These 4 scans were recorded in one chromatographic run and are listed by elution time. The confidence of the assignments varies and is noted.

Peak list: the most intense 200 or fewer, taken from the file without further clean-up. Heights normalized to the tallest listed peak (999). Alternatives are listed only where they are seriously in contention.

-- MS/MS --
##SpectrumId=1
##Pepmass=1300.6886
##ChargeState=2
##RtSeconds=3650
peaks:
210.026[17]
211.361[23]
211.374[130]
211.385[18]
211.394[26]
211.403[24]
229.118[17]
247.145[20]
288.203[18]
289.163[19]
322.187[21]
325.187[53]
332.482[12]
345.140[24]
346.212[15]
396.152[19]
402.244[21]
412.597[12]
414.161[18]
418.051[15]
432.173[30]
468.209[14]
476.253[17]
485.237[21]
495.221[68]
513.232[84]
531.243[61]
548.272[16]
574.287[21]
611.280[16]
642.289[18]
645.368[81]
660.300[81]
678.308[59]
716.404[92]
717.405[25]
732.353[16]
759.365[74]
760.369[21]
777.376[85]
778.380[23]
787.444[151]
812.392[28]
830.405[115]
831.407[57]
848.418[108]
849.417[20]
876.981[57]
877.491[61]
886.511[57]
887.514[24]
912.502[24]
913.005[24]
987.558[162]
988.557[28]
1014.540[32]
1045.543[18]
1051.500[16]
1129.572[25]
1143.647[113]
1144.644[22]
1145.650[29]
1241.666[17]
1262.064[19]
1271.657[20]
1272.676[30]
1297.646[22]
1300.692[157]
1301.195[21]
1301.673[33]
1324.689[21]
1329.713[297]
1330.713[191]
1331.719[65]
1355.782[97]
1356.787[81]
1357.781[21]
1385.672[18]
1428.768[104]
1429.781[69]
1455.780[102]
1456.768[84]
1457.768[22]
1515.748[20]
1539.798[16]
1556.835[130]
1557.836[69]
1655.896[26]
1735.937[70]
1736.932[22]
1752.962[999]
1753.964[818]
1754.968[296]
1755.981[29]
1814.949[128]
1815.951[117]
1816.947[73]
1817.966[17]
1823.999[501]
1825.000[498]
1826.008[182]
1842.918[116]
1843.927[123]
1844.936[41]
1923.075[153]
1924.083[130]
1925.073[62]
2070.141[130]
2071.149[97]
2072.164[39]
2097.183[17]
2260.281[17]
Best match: TGAN[Deamidated]SVFVAPVQVGEGVTVAAGSVINR
Probability: 95%
Theoretical neutral mass: 2599.3606 Da
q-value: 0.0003
Species: Synechocystis sp.
Peak annotations: 289.16 = y_2 +NR | 402.24 = y_3 +I | 645.37 = y_6 +GSV | 716.40 = y_7 +A | 787.44 = y_8 +A | 886.51 = y_9 +V | 987.56 = y_10 +T | 1143.65 = y_12 +GV | 1272.68 = y_13 +E | 1329.71 = y_14 +G | 1428.77 = y_15 +V | 1556.84 = y_16 +Q | 1655.90 = y_17 +V | 1752.96 = y_18 +P | 876.98 = y_18²⁺ | 1824.00 = y_19 +A | 912.50 = y_19²⁺ | 1923.08 = y_20 +V | 2070.14 = y_21 +F | 345.14 = b_4 | 432.17 = b_5 +S | 531.24 = b_6 +V | 678.31 = b_7 +F | 777.38 = b_8 +V | 848.42 = b_9 +A | 1271.66 = b_13 | 1539.80 = y_16-NH3 | 1735.94 = y_18-NH3 | 1241.67 = y_26-NH3²⁺ | 414.16 = b_5-H2O | 513.23 = b_6-H2O | 660.30 = b_7-H2O | 759.37 = b_8-H2O | 830.41 = b_9-H2O | 1300.69 = parent²⁺ | 247.15 = int(VF) | 325.19 = int(PVQ) | 346.21 = int(VFV) | 717.41 = y_7 13C | 760.37 = b_8-H2O 13C | 778.38 = b_8 13C | 831.41 = b_9-H2O 13C | 849.42 = b_9 13C | 877.49 = y_18²⁺ 13C | 887.51 = y_9 13C | 913.01 = y_19²⁺ 13C | 988.56 = y_10 13C | 1144.64 = y_12 13C | 1145.65 = y_12 13C2 | 1301.20 = parent²⁺ 13C | 1330.71 = y_14 13C | 1331.72 = y_14 13C2 | 1429.78 = y_15 13C | 1557.84 = y_16 13C | 1736.93 = y_18-NH3 13C | 1753.96 = y_18 13C | 1754.97 = y_18 13C2 | 1755.98 = y_18 13C3 | 1825.00 = y_19 13C | 1826.01 = y_19 13C2 | 1924.08 = y_20 13C | 1925.07 = y_20 13C2 | 2071.15 = y_21 13C | 2072.16 = y_21 13C2

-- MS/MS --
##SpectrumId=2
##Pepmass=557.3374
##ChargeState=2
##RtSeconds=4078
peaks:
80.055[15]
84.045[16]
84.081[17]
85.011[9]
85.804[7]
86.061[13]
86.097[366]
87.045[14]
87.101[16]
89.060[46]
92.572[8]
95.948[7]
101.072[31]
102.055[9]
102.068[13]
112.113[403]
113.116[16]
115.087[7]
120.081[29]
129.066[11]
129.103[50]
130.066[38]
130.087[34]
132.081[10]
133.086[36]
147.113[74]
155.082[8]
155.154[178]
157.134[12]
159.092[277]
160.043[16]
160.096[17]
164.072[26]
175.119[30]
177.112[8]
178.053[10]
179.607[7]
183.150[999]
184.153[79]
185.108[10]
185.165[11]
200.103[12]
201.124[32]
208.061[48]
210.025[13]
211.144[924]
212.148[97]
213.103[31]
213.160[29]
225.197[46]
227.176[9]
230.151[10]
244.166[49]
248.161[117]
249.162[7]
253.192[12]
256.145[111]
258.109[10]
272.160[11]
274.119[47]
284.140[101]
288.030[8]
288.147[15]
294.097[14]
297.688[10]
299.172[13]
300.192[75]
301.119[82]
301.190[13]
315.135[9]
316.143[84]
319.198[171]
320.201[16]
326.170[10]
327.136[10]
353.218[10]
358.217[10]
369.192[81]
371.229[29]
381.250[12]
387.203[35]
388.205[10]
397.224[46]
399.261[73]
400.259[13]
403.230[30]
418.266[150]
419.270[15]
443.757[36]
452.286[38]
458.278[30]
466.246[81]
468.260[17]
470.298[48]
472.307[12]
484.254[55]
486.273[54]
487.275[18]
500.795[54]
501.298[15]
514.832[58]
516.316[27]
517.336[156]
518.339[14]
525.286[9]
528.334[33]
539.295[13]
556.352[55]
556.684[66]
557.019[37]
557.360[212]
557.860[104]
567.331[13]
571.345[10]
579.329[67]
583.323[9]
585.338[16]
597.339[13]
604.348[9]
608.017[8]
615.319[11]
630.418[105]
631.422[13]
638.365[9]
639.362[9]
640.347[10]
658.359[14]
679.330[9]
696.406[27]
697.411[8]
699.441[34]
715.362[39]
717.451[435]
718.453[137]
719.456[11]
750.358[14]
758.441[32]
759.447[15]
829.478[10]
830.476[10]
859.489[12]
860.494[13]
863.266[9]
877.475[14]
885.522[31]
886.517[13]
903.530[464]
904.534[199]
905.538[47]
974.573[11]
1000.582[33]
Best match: [Delta:H(2)C(2)]-IAWSIVVATK
Probability: 70%
Lower-ranked matches: none of these - 30%
Peak annotations: 147.11 = y_1 +K | 248.16 = y_2 +T | 319.20 = y_3 +A | 418.27 = y_4 +V | 517.34 = y_5 +V | 630.42 = y_6 +I | 717.45 = y_7 +S | 903.53 = y_8 +W | 974.57 = y_9 +A | 211.14 = b_2 +[Delta:H(2)C(2)]-IA | 397.22 = b_3 +W | 484.25 = b_4 +S | 597.34 = b_5 +I | 696.41 = b_6 +V | 129.10 = y_1-H2O | 130.09 = y_1-NH3 | 230.15 = y_2-H2O | 301.19 = y_3-H2O | 699.44 = y_7-H2O | 885.52 = y_8-H2O | 443.76 = y_8-NH3²⁺ | 466.25 = b_4-H2O | 579.33 = b_5-H2O | 112.11 = a_1 | 183.15 = a_2 | 185.17 = int(IV-CO) | 201.12 = int(SI) | 213.16 = int(IV) | 272.16 = int(VAT) | 274.12 = int(WS) | 300.19 = int(SIV) | 369.19 = int(WSI-H2O) | 371.23 = int(VVAT) | 387.20 = int(WSI) | 399.26 = int(SIVV) | 486.27 = int(WSIV) | 84.08 = immonium K-NH3 | 86.10 = immonium L/I | 159.09 = immonium W | 87.10 = immonium L/I 13C | 113.12 = a_1 13C | 160.10 = immonium W 13C | 184.15 = a_2 13C | 212.15 = b_2 13C | 249.16 = y_2 13C | 320.20 = y_3 13C | 388.21 = int(WSI) 13C | 419.27 = y_4 13C | 487.28 = int(WSIV) 13C | 518.34 = y_5 13C | 631.42 = y_6 13C | 697.41 = b_6 13C | 718.45 = y_7 13C | 719.46 = y_7 13C2 | 904.53 = y_8 13C | 905.54 = y_8 13C2

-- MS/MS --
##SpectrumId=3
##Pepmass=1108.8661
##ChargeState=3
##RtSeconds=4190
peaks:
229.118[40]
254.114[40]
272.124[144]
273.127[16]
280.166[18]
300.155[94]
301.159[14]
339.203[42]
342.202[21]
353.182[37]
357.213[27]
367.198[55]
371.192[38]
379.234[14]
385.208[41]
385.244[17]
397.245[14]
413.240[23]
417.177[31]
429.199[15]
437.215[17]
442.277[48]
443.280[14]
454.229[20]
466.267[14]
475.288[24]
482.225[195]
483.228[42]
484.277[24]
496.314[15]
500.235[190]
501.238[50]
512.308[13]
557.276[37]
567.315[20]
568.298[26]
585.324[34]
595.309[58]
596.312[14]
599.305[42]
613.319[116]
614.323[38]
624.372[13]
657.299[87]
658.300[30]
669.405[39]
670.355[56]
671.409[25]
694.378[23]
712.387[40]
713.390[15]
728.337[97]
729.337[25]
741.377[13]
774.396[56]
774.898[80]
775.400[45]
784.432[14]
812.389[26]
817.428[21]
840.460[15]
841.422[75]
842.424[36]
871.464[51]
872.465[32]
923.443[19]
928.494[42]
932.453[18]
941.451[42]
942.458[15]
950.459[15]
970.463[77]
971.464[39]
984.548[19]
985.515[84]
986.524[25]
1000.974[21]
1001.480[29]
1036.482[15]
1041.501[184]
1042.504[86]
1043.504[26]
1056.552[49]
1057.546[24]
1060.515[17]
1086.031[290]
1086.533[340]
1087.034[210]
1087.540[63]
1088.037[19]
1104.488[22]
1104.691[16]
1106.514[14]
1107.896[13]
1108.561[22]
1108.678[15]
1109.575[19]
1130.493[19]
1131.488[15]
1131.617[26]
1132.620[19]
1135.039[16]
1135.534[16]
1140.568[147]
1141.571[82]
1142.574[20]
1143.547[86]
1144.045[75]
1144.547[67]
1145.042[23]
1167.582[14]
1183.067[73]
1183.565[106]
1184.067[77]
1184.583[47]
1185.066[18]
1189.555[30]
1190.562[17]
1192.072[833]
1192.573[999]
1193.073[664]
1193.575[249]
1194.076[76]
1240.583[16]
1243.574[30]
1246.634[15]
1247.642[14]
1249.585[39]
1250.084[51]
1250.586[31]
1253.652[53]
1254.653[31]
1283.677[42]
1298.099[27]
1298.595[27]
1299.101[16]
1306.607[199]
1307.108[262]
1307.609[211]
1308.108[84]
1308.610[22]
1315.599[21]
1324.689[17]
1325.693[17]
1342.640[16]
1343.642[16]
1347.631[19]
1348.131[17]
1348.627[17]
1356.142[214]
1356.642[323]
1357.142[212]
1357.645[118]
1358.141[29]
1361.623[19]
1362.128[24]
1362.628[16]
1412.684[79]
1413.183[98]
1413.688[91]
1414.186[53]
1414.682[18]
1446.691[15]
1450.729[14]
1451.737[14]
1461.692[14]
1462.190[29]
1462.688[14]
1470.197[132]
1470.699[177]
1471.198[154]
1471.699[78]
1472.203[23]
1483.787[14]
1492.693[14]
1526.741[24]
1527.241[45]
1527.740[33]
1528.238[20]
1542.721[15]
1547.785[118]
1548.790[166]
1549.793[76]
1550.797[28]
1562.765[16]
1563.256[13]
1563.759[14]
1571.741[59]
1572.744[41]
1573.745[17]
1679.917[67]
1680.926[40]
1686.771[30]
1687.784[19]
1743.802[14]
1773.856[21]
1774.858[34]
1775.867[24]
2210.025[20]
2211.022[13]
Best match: EAALDIVNDPN[Deamidated]GITRGDC[Carbamidomethyl]SAIVAEIAGYFDR via the M+1 peak
Probability: 90%
Theoretical neutral mass: 3322.5776 Da
Species: Synechocystis sp.
Peak annotations: 437.22 = y_3 +FDR | 657.30 = y_5 +GY | 728.34 = y_6 +A | 841.42 = y_7 +I | 970.46 = y_8 +E | 1041.50 = y_9 +A | 1140.57 = y_10 +V | 1253.65 = y_11 +I | 1324.69 = y_12 +A | 1571.74 = y_14 +C[Carbamidomethyl]S | 1686.77 = y_15 +D | 1743.80 = y_16 +G | 950.46 = y_17²⁺ +R | 1000.97 = y_18²⁺ +T | 1086.03 = y_20²⁺ +GI | 1143.55 = y_21²⁺ +N[Deamidated] | 1192.07 = y_22²⁺ +P | 1249.59 = y_23²⁺ +D | 1306.61 = y_24²⁺ +N | 1356.14 = y_25²⁺ +V | 1412.68 = y_26²⁺ +I | 1470.20 = y_27²⁺ +D | 1526.74 = y_28²⁺ +L | 272.12 = b_3 +EAA | 385.21 = b_4 +L | 500.24 = b_5 +D | 613.32 = b_6 +I | 712.39 = b_7 +V | 941.45 = b_9 +ND | 1135.04 = y_21-NH3²⁺ | 1183.07 = y_22-H2O²⁺ | 1240.58 = y_23-H2O²⁺ | 1298.10 = y_24-NH3²⁺ | 1347.63 = y_25-NH3²⁺ | 1461.69 = y_27-NH3²⁺ | 254.11 = b_3-H2O | 367.20 = b_4-H2O | 482.23 = b_5-H2O | 595.31 = b_6-H2O | 694.38 = b_7-H2O | 923.44 = b_9-H2O | 357.21 = a_4 | 585.32 = a_6 | 229.12 = int(LD) | 300.16 = int(ALD) | 342.20 = int(LDI) | 371.19 = int(AALD) | 413.24 = int(ALDI) | 273.13 = b_3 13C | 301.16 = int(ALD) 13C | 483.23 = b_5-H2O 13C | 501.24 = b_5 13C | 596.31 = b_6-H2O 13C | 614.32 = b_6 13C | 658.30 = y_5 13C | 713.39 = b_7 13C | 729.34 = y_6 13C | 842.42 = y_7 13C | 942.46 = b_9 13C | 971.46 = y_8 13C | 1001.48 = y_18²⁺ 13C | 1042.50 = y_9 13C | 1043.50 = y_9 13C2 | 1086.53 = y_20²⁺ 13C | 1087.03 = y_20²⁺ 13C2 | 1087.54 = y_20²⁺ 13C3 | 1135.53 = y_21-NH3²⁺ 13C | 1141.57 = y_10 13C | 1142.57 = y_10 13C2 | 1144.05 = y_21²⁺ 13C | 1144.55 = y_21²⁺ 13C2 | 1145.04 = y_21²⁺ 13C3 | 1183.57 = y_22-H2O²⁺ 13C | 1184.07 = y_22-H2O²⁺ 13C2 | 1192.57 = y_22²⁺ 13C | 1193.07 = y_22²⁺ 13C2 | 1193.58 = y_22²⁺ 13C3 | 1250.08 = y_23²⁺ 13C | 1250.59 = y_23²⁺ 13C2 | 1254.65 = y_11 13C | 1298.60 = y_24-NH3²⁺ 13C | 1299.10 = y_24-NH3²⁺ 13C2 | 1307.11 = y_24²⁺ 13C | 1307.61 = y_24²⁺ 13C2 | 1308.11 = y_24²⁺ 13C3 | 1325.69 = y_12 13C | 1348.13 = y_25-NH3²⁺ 13C | 1348.63 = y_25-NH3²⁺ 13C2 | 1356.64 = y_25²⁺ 13C | 1357.14 = y_25²⁺ 13C2 | 1357.65 = y_25²⁺ 13C3 | 1413.18 = y_26²⁺ 13C | 1413.69 = y_26²⁺ 13C2 | 1414.19 = y_26²⁺ 13C3 | 1462.19 = y_27-NH3²⁺ 13C | 1462.69 = y_27-NH3²⁺ 13C2 | 1470.70 = y_27²⁺ 13C | 1471.20 = y_27²⁺ 13C2 | 1471.70 = y_27²⁺ 13C3 | 1527.24 = y_28²⁺ 13C | 1527.74 = y_28²⁺ 13C2 | 1528.24 = y_28²⁺ 13C3 | 1572.74 = y_14 13C | 1573.75 = y_14 13C2 | 1687.78 = y_15 13C

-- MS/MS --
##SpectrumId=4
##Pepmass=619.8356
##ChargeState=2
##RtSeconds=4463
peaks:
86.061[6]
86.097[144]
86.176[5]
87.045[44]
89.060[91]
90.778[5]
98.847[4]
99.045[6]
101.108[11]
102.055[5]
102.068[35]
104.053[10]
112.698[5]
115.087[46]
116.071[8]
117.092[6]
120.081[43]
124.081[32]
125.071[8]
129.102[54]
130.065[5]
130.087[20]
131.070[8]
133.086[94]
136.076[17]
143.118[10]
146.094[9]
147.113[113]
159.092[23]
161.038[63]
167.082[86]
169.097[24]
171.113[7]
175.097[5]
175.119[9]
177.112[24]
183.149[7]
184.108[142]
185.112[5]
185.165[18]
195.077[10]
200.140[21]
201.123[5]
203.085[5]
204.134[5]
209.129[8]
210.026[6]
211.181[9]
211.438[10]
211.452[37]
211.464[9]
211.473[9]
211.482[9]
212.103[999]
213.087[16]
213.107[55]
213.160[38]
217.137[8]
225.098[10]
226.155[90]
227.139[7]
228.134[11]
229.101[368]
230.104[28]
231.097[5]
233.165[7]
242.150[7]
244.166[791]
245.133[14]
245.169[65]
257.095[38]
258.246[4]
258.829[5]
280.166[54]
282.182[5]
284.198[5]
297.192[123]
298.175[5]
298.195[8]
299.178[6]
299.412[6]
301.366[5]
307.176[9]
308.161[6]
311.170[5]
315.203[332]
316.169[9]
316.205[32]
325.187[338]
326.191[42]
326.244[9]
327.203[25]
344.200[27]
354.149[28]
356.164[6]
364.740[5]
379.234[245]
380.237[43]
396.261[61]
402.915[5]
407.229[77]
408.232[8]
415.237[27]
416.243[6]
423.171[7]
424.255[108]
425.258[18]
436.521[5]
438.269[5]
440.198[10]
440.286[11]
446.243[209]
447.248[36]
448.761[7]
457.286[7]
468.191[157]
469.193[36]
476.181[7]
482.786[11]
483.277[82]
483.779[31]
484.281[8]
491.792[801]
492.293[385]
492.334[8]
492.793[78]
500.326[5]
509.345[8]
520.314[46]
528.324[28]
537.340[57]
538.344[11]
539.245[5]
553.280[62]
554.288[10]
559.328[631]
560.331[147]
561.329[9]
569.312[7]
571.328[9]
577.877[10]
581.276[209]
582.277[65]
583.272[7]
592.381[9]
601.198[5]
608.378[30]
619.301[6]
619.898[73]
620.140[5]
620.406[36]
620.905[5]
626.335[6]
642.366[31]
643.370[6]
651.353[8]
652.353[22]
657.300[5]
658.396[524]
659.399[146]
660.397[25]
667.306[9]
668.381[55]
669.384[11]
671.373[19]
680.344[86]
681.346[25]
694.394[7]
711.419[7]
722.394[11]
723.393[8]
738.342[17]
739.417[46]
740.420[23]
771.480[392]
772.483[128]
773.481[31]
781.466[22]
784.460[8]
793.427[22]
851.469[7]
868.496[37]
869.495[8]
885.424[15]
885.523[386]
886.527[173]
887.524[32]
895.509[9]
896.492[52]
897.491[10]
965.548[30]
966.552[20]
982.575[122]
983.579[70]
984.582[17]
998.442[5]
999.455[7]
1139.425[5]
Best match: C[Pyro-carbamidomethyl]IPNLVLMAPK
Probability: 75%
Lower-ranked matches: none of these - 25%
Peak annotations: 147.11 = y_1 +K | 244.17 = y_2 +P | 315.20 = y_3 +A | 446.24 = y_4 +M | 559.33 = y_5 +L | 280.17 = y_5²⁺ | 658.40 = y_6 +V | 771.48 = y_7 +L | 885.52 = y_8 +N | 982.58 = y_9 +P | 491.79 = y_9²⁺ | 257.10 = b_2 +C[Pyro-carbamidomethyl]I | 354.15 = b_3 +P | 468.19 = b_4 +N | 581.28 = b_5 +L | 680.34 = b_6 +V | 793.43 = b_7 +L | 129.10 = y_1-H2O | 130.09 = y_1-NH3 | 226.16 = y_2-H2O | 227.14 = y_2-NH3 | 297.19 = y_3-H2O | 298.18 = y_3-NH3 | 868.50 = y_8-NH3 | 965.55 = y_9-NH3 | 483.28 = y_9-NH3²⁺ | 229.10 = a_2 | 440.20 = a_4 | 553.28 = a_5 | 652.35 = a_6 | 169.10 = int(AP) | 184.11 = int(PN-CO) | 185.17 = int(LV-CO) | 200.14 = int(NL-CO) | 203.09 = int(MA) | 212.10 = int(PN) | 213.16 = int(LV) | 217.14 = int(LM-CO) | 228.13 = int(NL) | 245.13 = int(LM) | 316.17 = int(LMA) | 325.19 = int(IPN) | 326.24 = int(LVL) | 327.20 = int(NLV) | 344.20 = int(VLM) | 415.24 = int(VLMA) | 424.26 = int(PNLV) | 438.27 = int(IPNL) | 440.29 = int(NLVL) | 457.29 = int(LVLM) | 537.34 = int(PNLVL) | 668.38 = int(PNLVLM) | 86.10 = immonium L/I | 101.11 = immonium K | 104.05 = immonium M | 185.11 = int(PN-CO) 13C | 213.11 = int(PN) 13C | 230.10 = a_2 13C | 245.17 = y_2 13C | 298.20 = y_3-H2O 13C | 316.21 = y_3 13C | 326.19 = int(IPN) 13C | 416.24 = int(VLMA) 13C | 425.26 = int(PNLV) 13C | 447.25 = y_4 13C | 469.19 = b_4 13C | 483.78 = y_9-NH3²⁺ 13C | 484.28 = y_9-NH3²⁺ 13C2 | 492.29 = y_9²⁺ 13C | 492.79 = y_9²⁺ 13C2 | 538.34 = int(PNLVL) 13C | 554.29 = a_5 13C | 560.33 = y_5 13C | 561.33 = y_5 13C2 | 582.28 = b_5 13C | 659.40 = y_6 13C | 660.40 = y_6 13C2 | 669.38 = int(PNLVLM) 13C | 681.35 = b_6 13C | 772.48 = y_7 13C | 773.48 = y_7 13C2 | 869.50 = y_8-NH3 13C | 886.53 = y_8 13C | 887.52 = y_8 13C2 | 966.55 = y_9-NH3 13C | 983.58 = y_9 13C | 984.58 = y_9 13C2

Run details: Species: Synechocystis sp. PCC 6803 substr. GT-I. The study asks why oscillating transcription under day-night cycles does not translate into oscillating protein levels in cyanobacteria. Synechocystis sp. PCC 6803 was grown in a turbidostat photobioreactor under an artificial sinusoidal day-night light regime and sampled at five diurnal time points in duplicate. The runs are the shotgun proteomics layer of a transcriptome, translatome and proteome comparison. Bead-beating lysis in 8 M urea/TEAB, DTT/CAA reduction-alkylation, Lys-C then trypsin digestion, C18 Sep-Pak cleanup; nanoLC on 50 cm C18 column, 90 min gradient, Q Exactive HF data-dependent Top 8 acquisition. Experimental condition: strain: PCC 6803 substrain GT-I; material: cells; medium: BG-11; setting: turbidostat photobioreactor, artificial day-night light regime, 7% CO2. Cleavage enzyme: trypsin. The measurements used Q Exactive HF as the mass spectrometer and HCD for fragmentation.